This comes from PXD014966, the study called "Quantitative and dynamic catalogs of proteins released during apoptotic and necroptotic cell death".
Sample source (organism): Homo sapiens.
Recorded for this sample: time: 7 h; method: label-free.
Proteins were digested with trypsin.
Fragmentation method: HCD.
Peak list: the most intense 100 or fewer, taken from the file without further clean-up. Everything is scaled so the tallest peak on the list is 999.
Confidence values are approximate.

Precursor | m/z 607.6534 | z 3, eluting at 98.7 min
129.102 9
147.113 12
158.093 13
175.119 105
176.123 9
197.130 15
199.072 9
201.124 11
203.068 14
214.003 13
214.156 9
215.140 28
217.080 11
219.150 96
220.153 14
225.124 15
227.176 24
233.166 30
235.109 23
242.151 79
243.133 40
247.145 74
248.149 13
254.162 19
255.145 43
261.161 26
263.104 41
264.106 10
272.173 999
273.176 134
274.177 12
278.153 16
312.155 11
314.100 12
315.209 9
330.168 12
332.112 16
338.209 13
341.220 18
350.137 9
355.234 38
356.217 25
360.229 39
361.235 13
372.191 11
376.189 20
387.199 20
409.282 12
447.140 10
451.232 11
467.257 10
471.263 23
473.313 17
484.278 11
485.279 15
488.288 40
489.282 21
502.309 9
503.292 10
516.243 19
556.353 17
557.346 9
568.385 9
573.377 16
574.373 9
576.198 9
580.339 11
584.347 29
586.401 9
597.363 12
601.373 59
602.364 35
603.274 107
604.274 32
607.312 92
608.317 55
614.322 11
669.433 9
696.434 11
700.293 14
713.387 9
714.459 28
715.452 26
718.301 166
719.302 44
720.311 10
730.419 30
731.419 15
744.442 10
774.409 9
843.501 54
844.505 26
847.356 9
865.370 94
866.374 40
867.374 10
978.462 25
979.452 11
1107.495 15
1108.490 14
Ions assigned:
ion	m/z
y1 +R	175.119
y2 +P	272.173
y3 +D	387.199
y4 +E	516.243
y5 +S	603.274
y6 +D	718.301
y7 +F	865.370
y8 +L	978.462
y9 +E	1107.495
b2 +FV	247.145
b3 +L	360.229
b4 +Q	488.288
b5 +L	601.373
b6 +L	714.459
b7 +E	843.501
y1-NH3	158.093
y2-H2O	254.162
y2-NH3	255.145
y6-H2O	700.293
y7-H2O	847.356
b4-NH3	471.263
b5-NH3	584.347
a2	219.150
a5	573.377
internal SE-H2O	199.072
internal DS	203.068
internal LQ-CO	214.156
internal LE-CO	215.140
internal SE	217.080
internal LE-H2O	225.124
internal LL	227.176
internal LF-CO	233.166
internal FD-CO	235.109
internal LQ	242.151
internal LE	243.133
internal LF	261.161
internal FD	263.104
internal DSE-H2O	314.100
internal DSE	332.112
internal LLE-H2O	338.209
internal VLQ	341.220
internal FDS	350.137
internal LQL	355.234
internal LLE	356.217
internal LFD	376.189
internal DSED	447.140
internal QLLE	484.278
internal LELF	503.292
y1 isotope	176.123
a2 isotope	220.153
b2 isotope	248.149
internal FD isotope	264.106
y2 isotope	273.176
y2 2nd isotope	274.177
b3 isotope	361.235
y5 isotope	604.274
y6 isotope	719.302
y6 2nd isotope	720.311
b7 isotope	844.505
y7 isotope	866.374
y7 2nd isotope	867.374
y9 isotope	1108.490
Best match: FVLQLLELFDSEDPR
Assignment confidence: 0.99
Next best: none close
Elemental formula: C84H129N19O26
Mass error: +1.5 ppm
Matched intensity: 83%
Bonds covered: 13 of 14
Precursor neutral mass: 1819.938 Da
Order not fixed by the main ion series: F1-V2